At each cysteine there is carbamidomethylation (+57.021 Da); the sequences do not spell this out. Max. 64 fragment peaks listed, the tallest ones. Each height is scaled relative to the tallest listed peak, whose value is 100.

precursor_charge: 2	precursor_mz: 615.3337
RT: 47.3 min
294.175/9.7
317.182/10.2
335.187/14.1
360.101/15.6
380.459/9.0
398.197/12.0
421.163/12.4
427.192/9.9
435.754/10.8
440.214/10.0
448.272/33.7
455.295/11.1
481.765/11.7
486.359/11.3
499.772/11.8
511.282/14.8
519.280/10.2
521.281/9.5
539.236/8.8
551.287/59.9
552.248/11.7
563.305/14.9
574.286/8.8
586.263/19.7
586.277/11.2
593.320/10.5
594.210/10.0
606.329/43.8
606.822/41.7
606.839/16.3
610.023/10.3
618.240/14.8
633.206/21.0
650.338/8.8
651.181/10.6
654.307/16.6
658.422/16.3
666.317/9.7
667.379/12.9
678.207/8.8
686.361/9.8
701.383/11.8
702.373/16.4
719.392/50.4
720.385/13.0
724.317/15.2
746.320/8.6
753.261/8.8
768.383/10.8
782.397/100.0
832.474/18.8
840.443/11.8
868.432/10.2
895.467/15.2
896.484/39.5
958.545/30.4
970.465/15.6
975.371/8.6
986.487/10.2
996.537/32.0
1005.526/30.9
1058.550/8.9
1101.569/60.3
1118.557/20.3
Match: KPGDLGVDLTSK - 0.99
Modified residues: none; Elemental formula: C53H92N14O19; Mass error: -10.9 ppm; Share of listed intensity explained: 50%; Backbone bonds with an ion: 7 of 11; Measured neutral mass: 1228.653 Da
Peak identities: 782.40 b(8); 1101.57 y(11); 551.29 y(11)++; 719.39 y(7); 606.33 parent-H2O++; 606.82 parent-NH3++; 448.27 y(4); 996.54 b(10); 832.47 y(8); 702.37 y(7)-NH3; 895.47 b(9); 563.31 y(5); 511.28 b(5); 335.19 y(3); 667.38 b(7); 398.20 b(4); 701.38 y(7)-H2O; 317.18 y(3)-H2O; 986.49 y(10)-H2O; 650.34 b(7)-NH3

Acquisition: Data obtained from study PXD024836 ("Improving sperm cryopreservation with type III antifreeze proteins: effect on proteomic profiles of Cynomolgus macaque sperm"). Sample details: organism: Macaca fascicularis; material: sperm. The peptides result from digestion with trypsin. Mass spectrometer used: timsTOF Pro.